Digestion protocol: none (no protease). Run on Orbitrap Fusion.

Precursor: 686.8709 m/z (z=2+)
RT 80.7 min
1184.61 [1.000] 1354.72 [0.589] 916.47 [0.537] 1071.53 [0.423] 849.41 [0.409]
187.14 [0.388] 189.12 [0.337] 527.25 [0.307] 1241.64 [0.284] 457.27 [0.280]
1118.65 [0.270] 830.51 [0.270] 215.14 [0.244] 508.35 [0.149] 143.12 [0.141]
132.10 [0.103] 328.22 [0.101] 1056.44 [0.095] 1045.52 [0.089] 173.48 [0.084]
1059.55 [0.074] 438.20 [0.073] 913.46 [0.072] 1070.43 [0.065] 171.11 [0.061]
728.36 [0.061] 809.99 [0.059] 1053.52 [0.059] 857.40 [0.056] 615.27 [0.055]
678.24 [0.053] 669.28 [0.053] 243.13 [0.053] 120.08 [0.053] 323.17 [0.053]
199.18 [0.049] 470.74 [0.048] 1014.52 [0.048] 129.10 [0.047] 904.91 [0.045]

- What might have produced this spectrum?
  TIIEPTSGNTGIGL (99%)

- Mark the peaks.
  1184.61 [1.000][b12] 1354.72 [0.589][unknown] 916.47 [0.537][y10] 1071.53 [0.423][b11] 849.41 [0.409][unknown]
187.14 [0.388][a2] 189.12 [0.337][y2] 527.25 [0.307][unknown] 1241.64 [0.284][b13] 457.27 [0.280][b4]
1118.65 [0.270][unknown] 830.51 [0.270][unknown] 215.14 [0.244][b2] 508.35 [0.149][unknown] 143.12 [0.141][unknown]
132.10 [0.103][y1] 328.22 [0.101][b3] 1056.44 [0.095][unknown] 1045.52 [0.089][y11] 173.48 [0.084][unknown]
1059.55 [0.074][unknown] 438.20 [0.073][unknown] 913.46 [0.072][b9] 1070.43 [0.065][unknown] 171.11 [0.061][y2-H2O]
728.36 [0.061][unknown] 809.99 [0.059][unknown] 1053.52 [0.059][b11-H2O] 857.40 [0.056][unknown] 615.27 [0.055][unknown]
678.24 [0.053][unknown] 669.28 [0.053][unknown] 243.13 [0.053][internal-IE] 120.08 [0.053][unknown] 323.17 [0.053][unknown]
199.18 [0.049][unknown] 470.74 [0.048][unknown] 1014.52 [0.048][b10] 129.10 [0.047][unknown] 904.91 [0.045][unknown]

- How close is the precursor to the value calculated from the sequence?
  Error in ppm: +2.0 (calculated m/z 686.8696).

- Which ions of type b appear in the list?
  b2, b3, b4, b9, b10, b11, b12 and b13.

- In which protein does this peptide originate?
  Cystathionine beta-synthase (CBS, P35520), residues 141 to 154.